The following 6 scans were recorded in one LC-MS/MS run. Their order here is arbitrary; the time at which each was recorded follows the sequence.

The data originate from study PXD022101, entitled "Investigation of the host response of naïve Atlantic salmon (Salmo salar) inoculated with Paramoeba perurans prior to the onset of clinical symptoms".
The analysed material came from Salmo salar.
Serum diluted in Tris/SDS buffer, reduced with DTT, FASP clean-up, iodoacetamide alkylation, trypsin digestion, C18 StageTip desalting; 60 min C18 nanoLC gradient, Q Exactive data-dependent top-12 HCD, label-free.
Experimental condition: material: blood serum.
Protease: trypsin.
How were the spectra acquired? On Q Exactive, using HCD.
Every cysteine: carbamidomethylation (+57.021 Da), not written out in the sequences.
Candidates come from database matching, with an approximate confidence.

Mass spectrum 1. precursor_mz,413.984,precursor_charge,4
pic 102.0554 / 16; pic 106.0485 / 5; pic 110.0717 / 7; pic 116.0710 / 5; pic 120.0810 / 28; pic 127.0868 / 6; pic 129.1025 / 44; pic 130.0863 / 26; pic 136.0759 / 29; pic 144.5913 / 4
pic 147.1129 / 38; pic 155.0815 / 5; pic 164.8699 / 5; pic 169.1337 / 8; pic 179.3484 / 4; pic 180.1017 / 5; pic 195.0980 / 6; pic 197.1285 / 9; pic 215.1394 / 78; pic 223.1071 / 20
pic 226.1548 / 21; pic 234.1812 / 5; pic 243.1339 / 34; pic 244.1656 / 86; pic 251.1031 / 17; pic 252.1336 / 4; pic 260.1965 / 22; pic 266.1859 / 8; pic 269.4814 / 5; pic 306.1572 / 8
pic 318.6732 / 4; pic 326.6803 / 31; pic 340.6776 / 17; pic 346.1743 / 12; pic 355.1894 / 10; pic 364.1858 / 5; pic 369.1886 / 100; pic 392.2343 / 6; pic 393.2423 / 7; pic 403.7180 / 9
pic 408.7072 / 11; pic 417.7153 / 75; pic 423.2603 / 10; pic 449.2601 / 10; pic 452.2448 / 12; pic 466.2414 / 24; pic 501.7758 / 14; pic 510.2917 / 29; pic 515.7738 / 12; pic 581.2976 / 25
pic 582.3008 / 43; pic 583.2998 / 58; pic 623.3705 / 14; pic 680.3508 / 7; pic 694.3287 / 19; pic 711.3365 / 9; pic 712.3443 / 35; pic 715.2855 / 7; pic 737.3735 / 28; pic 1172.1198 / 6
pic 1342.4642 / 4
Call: LRGESHGPPVLSYLK
Match probability: 99%
Fragment annotation: y1+ +K = 147.1129, y2+ +L = 260.1965, y3+ +Y = 423.2603, y4+ +S = 510.2917, y5+ +L = 623.3705, b6+ = 680.3508, b6++ = 340.6776, b7+ +G = 737.3735, b7++ = 369.1886, b8++ +P = 417.7153, b9++ +P = 466.2414, b10++ +V = 515.7738, y1-H2O+ = 129.1025, y1-NH3+ = 130.0863, b2-NH3++ = 127.0868, b8-H2O++ = 408.7072, internal-GPP = 252.1336, internal-LSY-H2O = 346.1743, internal-LSY = 364.1858, immonium E = 102.0554, immonium H = 110.0717, immonium Y = 136.0759
Retention time: 29.5 min

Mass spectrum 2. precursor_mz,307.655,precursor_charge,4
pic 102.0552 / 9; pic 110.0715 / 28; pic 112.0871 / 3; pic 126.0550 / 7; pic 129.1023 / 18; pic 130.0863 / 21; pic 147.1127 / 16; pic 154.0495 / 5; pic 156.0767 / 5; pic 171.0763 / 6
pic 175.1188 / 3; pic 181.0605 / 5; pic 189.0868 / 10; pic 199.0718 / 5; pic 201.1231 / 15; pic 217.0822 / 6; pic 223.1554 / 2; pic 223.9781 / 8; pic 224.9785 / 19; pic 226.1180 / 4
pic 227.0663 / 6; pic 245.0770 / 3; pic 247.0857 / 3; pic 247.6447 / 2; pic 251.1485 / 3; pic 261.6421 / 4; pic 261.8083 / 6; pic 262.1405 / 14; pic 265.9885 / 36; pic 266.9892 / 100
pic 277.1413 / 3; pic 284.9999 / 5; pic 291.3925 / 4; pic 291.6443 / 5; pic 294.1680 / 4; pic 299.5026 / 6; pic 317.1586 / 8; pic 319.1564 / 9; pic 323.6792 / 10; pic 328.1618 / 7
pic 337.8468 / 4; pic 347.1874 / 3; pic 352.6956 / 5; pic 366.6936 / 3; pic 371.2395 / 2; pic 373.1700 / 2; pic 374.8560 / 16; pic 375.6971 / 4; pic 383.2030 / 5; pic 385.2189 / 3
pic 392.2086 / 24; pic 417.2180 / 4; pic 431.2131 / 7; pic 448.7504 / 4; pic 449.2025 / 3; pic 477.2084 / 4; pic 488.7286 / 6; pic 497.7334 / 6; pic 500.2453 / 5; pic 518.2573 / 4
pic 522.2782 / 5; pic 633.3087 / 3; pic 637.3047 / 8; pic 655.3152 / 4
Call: SEDLHRVEDK
Match probability: 99%
Fragment annotation: y1+ +K = 147.1127, y2+ +D = 262.1405, y5++ +RVE = 323.6792, y6++ +H = 392.2086, y6+++ = 261.8083, y7++ +L = 448.7504, y7+++ = 299.5026, y8+++ +D = 337.8468, b2+ +SE = 217.0822, y1-H2O+ = 129.1023, y1-NH3+ = 130.0863, y3-H2O+ = 373.1700, y6-H2O++ = 383.2030, b2-H2O+ = 199.0718, a2+ = 189.0868, internal-RVE = 385.2189, internal-RVED = 500.2453, internal-DLHR = 522.2782, immonium E = 102.0552, immonium H = 110.0715, immonium R-NH3 = 112.0871
Retention time: 9.9 min

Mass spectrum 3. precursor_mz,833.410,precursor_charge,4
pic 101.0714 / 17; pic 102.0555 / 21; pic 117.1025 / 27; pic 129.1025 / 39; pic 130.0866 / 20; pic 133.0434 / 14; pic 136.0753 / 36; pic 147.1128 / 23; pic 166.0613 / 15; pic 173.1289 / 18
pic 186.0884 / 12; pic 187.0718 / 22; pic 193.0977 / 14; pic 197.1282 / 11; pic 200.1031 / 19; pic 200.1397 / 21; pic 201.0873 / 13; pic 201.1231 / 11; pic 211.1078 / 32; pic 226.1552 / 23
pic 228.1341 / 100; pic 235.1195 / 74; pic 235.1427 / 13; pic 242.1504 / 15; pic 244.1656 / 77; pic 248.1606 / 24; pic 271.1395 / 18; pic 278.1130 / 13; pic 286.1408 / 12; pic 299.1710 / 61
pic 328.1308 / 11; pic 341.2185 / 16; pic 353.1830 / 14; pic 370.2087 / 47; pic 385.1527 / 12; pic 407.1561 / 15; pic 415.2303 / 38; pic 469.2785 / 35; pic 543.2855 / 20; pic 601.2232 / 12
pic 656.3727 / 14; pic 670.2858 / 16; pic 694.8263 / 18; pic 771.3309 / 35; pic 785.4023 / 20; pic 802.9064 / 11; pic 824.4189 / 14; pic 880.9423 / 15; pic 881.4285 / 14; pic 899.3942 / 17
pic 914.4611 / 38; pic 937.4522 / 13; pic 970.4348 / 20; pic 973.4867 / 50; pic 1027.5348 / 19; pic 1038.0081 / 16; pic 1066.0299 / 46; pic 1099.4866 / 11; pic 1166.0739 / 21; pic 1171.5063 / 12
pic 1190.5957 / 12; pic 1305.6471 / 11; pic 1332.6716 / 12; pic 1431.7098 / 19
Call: VQAAVGPM[Oxidation]TESLGQGQGQAAKDYIEELQGNPK
Match probability: 99%
Fragment annotation: y1+ +K = 147.1128, y2+ +P = 244.1656, y4+ +GN = 415.2303, y5+ +Q = 543.2855, y6+ +L = 656.3727, y7+ +E = 785.4023, y8+ +E = 914.4611, y9+ +I = 1027.5348, y10+ +Y = 1190.5957, y11+ +D = 1305.6471, y16++ = 880.9423, y18++ +GQ = 973.4867, y20++ +GQ = 1066.0299, y22++ +SL = 1166.0739, y27++ = 1431.7098, b2+ +VQ = 228.1341, b3+ +A = 299.1710, b4+ +A = 370.2087, b5+ +V = 469.2785, y1-H2O+ = 129.1025, y1-NH3+ = 130.0866, y2-H2O+ = 226.1552, b2-NH3+ = 211.1078, b4-NH3+ = 353.1830, a2+ = 200.1397, internal-SL-CO = 173.1289, internal-GQ = 186.0884, internal-QA = 200.1031, internal-SL = 201.1231, internal-LQ = 242.1504, internal-QAA = 271.1395, immonium Q = 101.0714, immonium E = 102.0555, immonium Y = 136.0753
Retention time: 39.7 min

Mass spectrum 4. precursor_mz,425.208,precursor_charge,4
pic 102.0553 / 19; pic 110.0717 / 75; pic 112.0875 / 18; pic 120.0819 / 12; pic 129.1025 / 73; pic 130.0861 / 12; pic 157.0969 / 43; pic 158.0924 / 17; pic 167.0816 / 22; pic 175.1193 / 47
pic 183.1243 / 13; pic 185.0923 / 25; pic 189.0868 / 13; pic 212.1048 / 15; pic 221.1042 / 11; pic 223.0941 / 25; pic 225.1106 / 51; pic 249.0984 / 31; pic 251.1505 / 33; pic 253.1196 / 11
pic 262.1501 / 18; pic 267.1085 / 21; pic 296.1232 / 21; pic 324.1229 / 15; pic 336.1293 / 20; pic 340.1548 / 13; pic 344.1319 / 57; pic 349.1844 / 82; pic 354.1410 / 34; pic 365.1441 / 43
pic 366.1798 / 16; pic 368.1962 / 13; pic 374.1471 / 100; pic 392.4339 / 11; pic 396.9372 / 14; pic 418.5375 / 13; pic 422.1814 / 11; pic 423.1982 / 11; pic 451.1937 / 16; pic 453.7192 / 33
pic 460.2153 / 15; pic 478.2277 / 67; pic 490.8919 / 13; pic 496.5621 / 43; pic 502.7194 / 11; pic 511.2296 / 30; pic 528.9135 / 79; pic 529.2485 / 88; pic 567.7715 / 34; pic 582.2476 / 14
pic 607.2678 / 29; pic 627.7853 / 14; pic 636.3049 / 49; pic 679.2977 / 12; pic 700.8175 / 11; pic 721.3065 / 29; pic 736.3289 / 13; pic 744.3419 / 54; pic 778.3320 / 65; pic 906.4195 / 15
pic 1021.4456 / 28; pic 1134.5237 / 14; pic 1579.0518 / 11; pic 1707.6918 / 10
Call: LPSEHLDKGNEESSR
Match probability: 99%
Fragment annotation: y1+ +R = 175.1193, y2+ +S = 262.1501, y3+ +S = 349.1844, y4+ +E = 478.2277, y5+ +E = 607.2678, y6+ +N = 721.3065, y7+ +G = 778.3320, y8+ +K = 906.4195, y8++ = 453.7192, y9+ +D = 1021.4456, y9++ = 511.2296, y10+ +L = 1134.5237, y10++ = 567.7715, y11++ +H = 636.3049, y12++ +E = 700.8175, y13++ +S = 744.3419, y13+++ = 496.5621, y14+++ +P = 528.9135, y14++++ = 396.9372, y1-NH3+ = 158.0924, y4-H2O+ = 460.2153, y9-NH3++ = 502.7194, y11-NH3++ = 627.7853, internal-PS-CO = 157.0969, internal-PS-H2O = 167.0816, internal-PS = 185.0923, internal-EH-H2O = 249.0984, internal-HL = 251.1505, internal-EH = 267.1085, internal-SEH-H2O = 336.1293, internal-SEH = 354.1410, internal-HLD = 366.1798, internal-PSEH = 451.1937, immonium E = 102.0553, immonium H = 110.0717, immonium R-NH3 = 112.0875, y14+++ isotope = 529.2485
Retention time: 13.2 min

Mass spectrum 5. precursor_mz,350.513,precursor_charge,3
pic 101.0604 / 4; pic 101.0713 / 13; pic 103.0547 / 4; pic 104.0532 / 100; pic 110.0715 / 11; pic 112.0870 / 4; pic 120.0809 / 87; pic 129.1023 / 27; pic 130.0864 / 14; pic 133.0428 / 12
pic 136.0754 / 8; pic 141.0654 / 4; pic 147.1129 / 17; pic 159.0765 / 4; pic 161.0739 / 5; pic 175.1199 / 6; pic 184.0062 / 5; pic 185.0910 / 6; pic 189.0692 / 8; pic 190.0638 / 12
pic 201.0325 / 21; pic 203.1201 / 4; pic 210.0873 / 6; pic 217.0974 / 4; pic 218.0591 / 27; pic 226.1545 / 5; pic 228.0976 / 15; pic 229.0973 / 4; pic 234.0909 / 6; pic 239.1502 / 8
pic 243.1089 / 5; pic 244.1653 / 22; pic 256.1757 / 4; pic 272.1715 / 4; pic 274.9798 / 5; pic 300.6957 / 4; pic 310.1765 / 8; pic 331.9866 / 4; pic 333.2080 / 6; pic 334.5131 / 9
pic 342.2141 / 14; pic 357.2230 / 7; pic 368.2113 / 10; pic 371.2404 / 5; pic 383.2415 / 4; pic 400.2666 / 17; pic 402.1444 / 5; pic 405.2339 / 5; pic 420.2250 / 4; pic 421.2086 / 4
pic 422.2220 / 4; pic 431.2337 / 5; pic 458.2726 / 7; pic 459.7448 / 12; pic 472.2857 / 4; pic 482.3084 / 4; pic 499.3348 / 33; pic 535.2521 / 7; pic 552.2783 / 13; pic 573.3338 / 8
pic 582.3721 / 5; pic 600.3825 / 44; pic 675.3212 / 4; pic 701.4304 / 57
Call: MGCTTVRPK
Match probability: 99%
Fragment annotation: y1+ +K = 147.1129, y2+ +P = 244.1653, y3+ +R = 400.2666, y4+ +V = 499.3348, y5+ +T = 600.3825, y5++ = 300.6957, y6+ +T = 701.4304, y7++ +C = 431.2337, y8++ +G = 459.7448, b2+ +MG = 189.0692, y1-H2O+ = 129.1023, y1-NH3+ = 130.0864, y2-H2O+ = 226.1545, y3-NH3+ = 383.2415, y4-NH3+ = 482.3084, y5-H2O+ = 582.3721, y6-H2O++ = 342.2141, a2+ = 161.0739, internal-GC-CO = 190.0638, internal-GC = 218.0591, internal-VR = 256.1757, internal-TVR = 357.2230, internal-TTVR = 458.2726, immonium M = 104.0532, immonium R-NH3 = 112.0870, immonium C(cam) = 133.0428
Retention time: 9.6 min

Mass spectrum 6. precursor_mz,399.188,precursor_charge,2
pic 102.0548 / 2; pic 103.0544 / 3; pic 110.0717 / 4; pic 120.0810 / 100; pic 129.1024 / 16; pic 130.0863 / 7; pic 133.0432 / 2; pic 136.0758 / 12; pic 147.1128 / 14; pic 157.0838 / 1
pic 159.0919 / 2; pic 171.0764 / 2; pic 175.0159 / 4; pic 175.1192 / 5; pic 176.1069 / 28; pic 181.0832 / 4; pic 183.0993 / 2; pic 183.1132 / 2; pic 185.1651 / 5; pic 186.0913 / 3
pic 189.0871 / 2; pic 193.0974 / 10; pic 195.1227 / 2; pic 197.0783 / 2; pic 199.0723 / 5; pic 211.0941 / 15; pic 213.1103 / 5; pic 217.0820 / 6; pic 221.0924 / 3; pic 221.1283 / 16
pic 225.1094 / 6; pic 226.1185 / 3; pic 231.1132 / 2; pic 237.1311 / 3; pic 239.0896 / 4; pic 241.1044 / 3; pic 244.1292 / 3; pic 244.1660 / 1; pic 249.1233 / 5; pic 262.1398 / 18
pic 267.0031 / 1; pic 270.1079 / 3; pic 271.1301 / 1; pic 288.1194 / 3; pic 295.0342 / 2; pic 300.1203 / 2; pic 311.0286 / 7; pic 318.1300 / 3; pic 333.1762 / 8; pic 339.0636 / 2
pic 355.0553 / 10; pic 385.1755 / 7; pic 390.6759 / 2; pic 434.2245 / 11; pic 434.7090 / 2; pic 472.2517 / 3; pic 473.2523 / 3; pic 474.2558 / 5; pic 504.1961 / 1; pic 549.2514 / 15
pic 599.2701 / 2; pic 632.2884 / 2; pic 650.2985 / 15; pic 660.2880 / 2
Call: FTDTADK
Match probability: 99%
Fragment annotation: y1+ +K = 147.1128, y2+ +D = 262.1398, y3+ +A = 333.1762, y4+ +T = 434.2245, y5+ +D = 549.2514, y6+ +T = 650.2985, b2+ +FT = 249.1233, y1-H2O+ = 129.1024, y1-NH3+ = 130.0863, y2-H2O+ = 244.1292, y6-H2O+ = 632.2884, b2-H2O+ = 231.1132, a2+ = 221.1283, precursor-NH3++ = 390.6759, internal-TD-CO = 189.0871, internal-TD-H2O = 199.0723, internal-TD = 217.0820, internal-DTA-H2O = 270.1079, internal-DTA = 288.1194, internal-TDT-H2O = 300.1203, internal-TDT = 318.1300, immonium F = 120.0810
Retention time: 7.6 min